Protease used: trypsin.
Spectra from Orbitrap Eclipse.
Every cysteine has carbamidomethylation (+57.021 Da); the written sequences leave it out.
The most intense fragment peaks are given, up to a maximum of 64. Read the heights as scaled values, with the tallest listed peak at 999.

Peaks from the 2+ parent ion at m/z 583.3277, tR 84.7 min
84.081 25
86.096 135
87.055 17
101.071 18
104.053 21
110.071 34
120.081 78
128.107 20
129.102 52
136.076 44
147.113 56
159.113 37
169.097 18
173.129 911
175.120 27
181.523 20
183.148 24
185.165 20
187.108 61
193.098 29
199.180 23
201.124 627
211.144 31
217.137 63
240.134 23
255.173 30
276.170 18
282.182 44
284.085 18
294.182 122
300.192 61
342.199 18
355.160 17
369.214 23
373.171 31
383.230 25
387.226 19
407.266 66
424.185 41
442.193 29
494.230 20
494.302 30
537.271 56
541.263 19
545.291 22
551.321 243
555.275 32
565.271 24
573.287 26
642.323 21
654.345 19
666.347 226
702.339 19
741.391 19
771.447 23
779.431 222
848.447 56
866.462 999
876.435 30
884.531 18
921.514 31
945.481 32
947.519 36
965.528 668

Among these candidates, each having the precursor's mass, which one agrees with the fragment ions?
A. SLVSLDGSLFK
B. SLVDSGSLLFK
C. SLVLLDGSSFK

SLVSLDGSLFK, option A.

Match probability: 99%
Fragment annotation: immonium K-NH3 = 84.08; immonium L/I = 86.10; immonium F = 120.08; y1-H2O = 129.10; y1 = 147.11; int VS-CO = 159.11; int VS-H2O = 169.10; a2 = 173.13; int VS = 187.11; b2 = 201.12; y2-H2O = 276.17; b3-H2O = 282.18; y2 = 294.18; b3 = 300.19; b4-H2O = 369.21; int SLDG = 373.17; b4 = 387.23; y3 = 407.27; y4 = 494.30; y5 = 551.32; b7-H2O = 654.35; y6 = 666.35; y7 = 779.43; y8-H2O = 848.45; y8 = 866.46; y9-H2O = 947.52; y9 = 965.53